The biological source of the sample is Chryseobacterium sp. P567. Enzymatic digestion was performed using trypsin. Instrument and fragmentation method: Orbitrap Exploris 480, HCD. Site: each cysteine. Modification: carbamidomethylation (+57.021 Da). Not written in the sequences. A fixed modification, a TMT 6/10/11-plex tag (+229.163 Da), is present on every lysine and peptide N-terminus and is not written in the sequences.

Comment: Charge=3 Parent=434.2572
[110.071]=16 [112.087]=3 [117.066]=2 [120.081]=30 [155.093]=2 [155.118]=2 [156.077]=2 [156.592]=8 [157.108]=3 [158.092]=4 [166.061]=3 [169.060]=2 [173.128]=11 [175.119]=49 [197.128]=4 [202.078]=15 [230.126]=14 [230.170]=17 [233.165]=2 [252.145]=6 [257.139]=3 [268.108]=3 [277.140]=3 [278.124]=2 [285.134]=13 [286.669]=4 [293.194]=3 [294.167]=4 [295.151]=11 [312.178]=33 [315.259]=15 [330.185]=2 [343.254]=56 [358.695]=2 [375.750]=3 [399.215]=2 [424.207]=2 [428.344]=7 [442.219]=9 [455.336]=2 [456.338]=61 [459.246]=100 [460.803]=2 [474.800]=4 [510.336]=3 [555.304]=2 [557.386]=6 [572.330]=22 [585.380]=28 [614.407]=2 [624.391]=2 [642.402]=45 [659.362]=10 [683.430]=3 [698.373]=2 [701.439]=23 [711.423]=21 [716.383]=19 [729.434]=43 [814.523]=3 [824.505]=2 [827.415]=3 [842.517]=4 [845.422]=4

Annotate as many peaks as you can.
imm. H = 110.07, imm. R-NH3 = 112.09, imm. F = 120.08, y2++ = 156.59, y1-H2O = 157.11, y1-NH3 = 158.09, y1 = 175.12, y3++ = 230.13, intact tag = 230.17, int FH-CO = 257.14, int FH = 285.13, y4++ = 286.67, y2-H2O = 294.17, y2-NH3 = 295.15, y2 = 312.18, a1 = 315.26, y5++ = 330.19, b1 = 343.25, y6++ = 358.70, a2 = 428.34, y3-NH3 = 442.22, b2 = 456.34, y3 = 459.25, y4-NH3 = 555.30, a3 = 557.39, y4 = 572.33, b3 = 585.38, a4 = 614.41, b4-H2O = 624.39, b4 = 642.40, y5 = 659.36, y6-H2O = 698.37, a5 = 701.44, b5-H2O = 711.42, y6 = 716.38, b5 = 729.43, a6 = 814.52, b6-H2O = 824.51, y7-H2O = 827.42, b6 = 842.52, y7 = 845.42

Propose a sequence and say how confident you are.
LLEGSIFHR
ID confidence: 99%